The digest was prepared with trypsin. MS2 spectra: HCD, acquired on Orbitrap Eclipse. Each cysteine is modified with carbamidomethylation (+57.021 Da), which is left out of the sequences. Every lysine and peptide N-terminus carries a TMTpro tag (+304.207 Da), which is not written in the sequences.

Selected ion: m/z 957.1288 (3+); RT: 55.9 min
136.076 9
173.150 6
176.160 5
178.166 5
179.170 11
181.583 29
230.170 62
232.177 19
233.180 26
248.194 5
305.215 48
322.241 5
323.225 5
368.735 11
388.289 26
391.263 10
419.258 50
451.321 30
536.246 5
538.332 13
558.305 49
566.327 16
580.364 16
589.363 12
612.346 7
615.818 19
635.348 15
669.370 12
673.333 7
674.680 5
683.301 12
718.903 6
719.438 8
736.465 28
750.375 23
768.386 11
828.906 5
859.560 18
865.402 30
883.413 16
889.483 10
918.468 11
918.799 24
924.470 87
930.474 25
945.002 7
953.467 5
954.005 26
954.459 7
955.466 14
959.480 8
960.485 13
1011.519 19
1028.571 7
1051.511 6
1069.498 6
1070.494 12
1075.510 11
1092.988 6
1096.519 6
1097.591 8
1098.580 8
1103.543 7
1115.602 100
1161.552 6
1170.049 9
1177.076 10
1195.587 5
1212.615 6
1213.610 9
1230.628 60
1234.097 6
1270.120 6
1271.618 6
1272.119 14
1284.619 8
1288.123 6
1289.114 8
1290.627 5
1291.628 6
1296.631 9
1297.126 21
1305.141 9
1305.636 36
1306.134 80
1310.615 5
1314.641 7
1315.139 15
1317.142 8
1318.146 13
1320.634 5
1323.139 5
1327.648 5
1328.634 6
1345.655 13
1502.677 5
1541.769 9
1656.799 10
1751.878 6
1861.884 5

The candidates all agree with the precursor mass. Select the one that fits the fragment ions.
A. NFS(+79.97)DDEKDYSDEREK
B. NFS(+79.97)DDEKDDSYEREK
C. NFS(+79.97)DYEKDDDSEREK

The answer is B.

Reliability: 0.99
Interpreted peaks:
imm Y	136.076
tag ion	305.215
y(3) 2+	368.735
a(1)	391.263
b(1)	419.258
y(1)	451.321
int. SYER	536.246
a(2)	538.332
y(6) 2+	558.305
b(2)	566.327
y(2)	580.364
y(7) 2+	615.818
b(3)-H3PO4	635.348
y(8) 2+	673.333
y(3)-NH3	719.438
y(3)	736.465
b(4)-H3PO4	750.375
b(9)-H3PO4 2+	828.906
b(5)-H3PO4	865.402
y(9) 2+	889.483
precursor-H3PO4 3+	924.470
y(10)-H2O 2+	945.002
y(10) 2+	954.005
y(11) 2+	1011.519
y(5)	1028.571
b(13)-H3PO4 2+	1096.519
y(6)-H2O	1097.591
y(6)-NH3	1098.580
y(13)-H3PO4 2+	1103.543
y(6)	1115.602
y(14)-H3PO4 2+	1177.076
y(7)-H2O	1212.615
y(7)-NH3	1213.610
y(7)	1230.628
y(8)-H2O	1327.648
y(8)-NH3	1328.634
y(8)	1345.655
b(8)-H3PO4	1541.769
b(9)-H3PO4	1656.799